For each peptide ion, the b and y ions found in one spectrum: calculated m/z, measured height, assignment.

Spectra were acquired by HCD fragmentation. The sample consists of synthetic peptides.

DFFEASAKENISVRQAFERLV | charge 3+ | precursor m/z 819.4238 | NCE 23
263.103/43 "b2"
410.171/29 "b3"
539.214/29 "b4"
610.251/14 "b5"
716.407/14 "y12²⁺"
780.928/43 "y13²⁺"
844.976/57 "y14²⁺"
880.494/43 "y15²⁺"
924.010/100 "y16²⁺"
959.529/71 "y17²⁺"
1024.050/57 "y18²⁺"
1097.584/43 "y19²⁺"

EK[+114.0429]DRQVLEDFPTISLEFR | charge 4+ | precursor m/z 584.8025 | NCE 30
175.119/5 "y1"
282.661/3 "y4²⁺"
322.187/22 "y2"
326.177/4 "y5²⁺"
372.188/1 "b2"
382.719/3 "y6²⁺"
386.191/1 "b5²⁺"
435.725/4 "b6²⁺"
451.230/29 "y3"
481.769/8 "y8²⁺"
492.267/5 "b7²⁺"
556.788/6 "b8²⁺"
564.314/26 "y4"
614.302/42 "b9²⁺"
651.346/100 "y5"
687.836/36 "b10²⁺"
736.362/4 "b11²⁺"
764.430/24 "y6"
771.374/2 "b5"
786.886/8 "b12²⁺"
843.428/1 "b13²⁺"
865.478/12 "y7"
870.443/4 "b6"
962.531/3 "y8"
983.527/3 "b7"
1112.569/2 "b8"
1227.596/6 "b9"
1374.665/6 "b10"

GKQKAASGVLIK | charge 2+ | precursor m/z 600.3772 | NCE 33
147.113/91 "y1"
186.124/62 "b2"
260.197/45 "y2"
314.182/56 "b3"
373.281/15 "y3"
414.240/13 "b9²⁺"
442.277/12 "b4"
470.782/37 "b10²⁺"
507.819/23 "y10²⁺"
513.314/24 "b5"
571.866/11 "y11²⁺"
584.352/9 "b6"
616.403/17 "y6"
687.440/40 "y7"
758.477/100 "y8"
827.473/30 "b9"
886.572/65 "y9"
940.557/69 "b10"
1014.631/22 "y10"
1053.641/20 "b11"

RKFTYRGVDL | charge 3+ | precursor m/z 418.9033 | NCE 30
132.102/17 "y1"
216.640/2 "b3²⁺"
247.129/7 "y2"
285.203/3 "b2"
426.746/4 "b6²⁺"
455.256/10 "b7²⁺"
504.791/13 "b8²⁺"
559.320/2 "y5"
562.304/100 "b9²⁺"
722.383/4 "y6"
823.431/2 "y7"

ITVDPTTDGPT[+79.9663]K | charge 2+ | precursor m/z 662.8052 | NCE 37
147.113/30 "y1"
215.139/100 "b2"
425.180/10 "y3"
429.234/13 "b4"
448.692/14 "y8²⁺"
482.201/72 "y4"
597.228/12 "y5"
698.276/15 "y6"
896.376/70 "y8"
1011.403/28 "y9"
1110.471/20 "y10"